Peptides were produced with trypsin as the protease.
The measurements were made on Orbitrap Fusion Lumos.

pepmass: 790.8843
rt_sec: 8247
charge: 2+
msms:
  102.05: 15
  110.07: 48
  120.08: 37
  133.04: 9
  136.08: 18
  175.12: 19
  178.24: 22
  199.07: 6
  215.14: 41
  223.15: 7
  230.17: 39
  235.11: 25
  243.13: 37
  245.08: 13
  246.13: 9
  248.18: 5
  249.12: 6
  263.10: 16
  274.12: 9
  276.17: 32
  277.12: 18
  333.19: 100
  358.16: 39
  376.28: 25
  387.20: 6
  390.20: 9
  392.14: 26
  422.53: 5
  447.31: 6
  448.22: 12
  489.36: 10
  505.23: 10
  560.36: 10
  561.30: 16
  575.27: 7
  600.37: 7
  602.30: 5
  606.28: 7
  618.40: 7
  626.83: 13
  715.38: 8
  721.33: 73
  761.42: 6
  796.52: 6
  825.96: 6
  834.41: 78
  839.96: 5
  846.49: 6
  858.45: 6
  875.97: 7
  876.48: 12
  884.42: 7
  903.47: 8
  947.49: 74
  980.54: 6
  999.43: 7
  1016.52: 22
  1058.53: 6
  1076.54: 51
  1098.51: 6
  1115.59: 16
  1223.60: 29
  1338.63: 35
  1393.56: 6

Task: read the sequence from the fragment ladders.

Precursor m/z 790.8843, charge 2+, neutral mass 1579.754 Da.

For the y series, read from the C-terminus and start from water plus a proton (19.018):
y1 175.12: +156.10 = R
y2 276.17: +101.05 = T
y3 333.19: +57.02 = G
y4 448.22: +115.03 = D
y5 561.30: +113.08 = L/I
y6 721.33: +160.03 = C(+57.02)
y7 834.41: +113.08 = L/I
y8 947.49: +113.08 = L/I
y9 1076.54: +129.05 = E
y10 1223.60: +147.06 = F
y11 1338.63: +115.03 = D
Mass difference, last y ion to MH+: 242.13 = maybe E + L/I; order not shown

b ions in order from the N-terminus, measured from a proton (1.007):
b2 243.13: +242.12 = maybe E + L/I; order not shown
b3 358.16: +115.03 = D
b4 505.23: +147.07 = F

What the steps support is [242.12]DFELLC[Carbamidomethyl]LDGTR; they leave the rest open. Any L could be I.

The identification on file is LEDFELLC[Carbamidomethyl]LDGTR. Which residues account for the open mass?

Gap 242.12 -> LE (242.127)
The whole peptide comes to 1579.755 Da, against 1579.754 measured.

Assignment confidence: near certain, 99%
Interpreted peaks: 102.05: immonium E; 120.08: immonium F; 133.04: immonium C(cam); 175.12: y1; 215.14: a2; 235.11: internal-DF-28; 243.13: b2; 245.08: internal-ED; 246.13: internal-LC[Carbamidomethyl]-28; 249.12: internal-FE-28; 263.10: internal-DF; 274.12: internal-LC[Carbamidomethyl]; 276.17: y2; 277.12: internal-FE; 333.19: y3; 358.16: b3; 387.20: internal-LLC[Carbamidomethyl]; 390.20: internal-FEL; 392.14: internal-EDF; 448.22: y4; 505.23: b4; 561.30: y5; 721.33: y6; 834.41: y7; 947.49: y8; 1058.53: y9-18; 1076.54: y9; 1223.60: y10; 1338.63: y11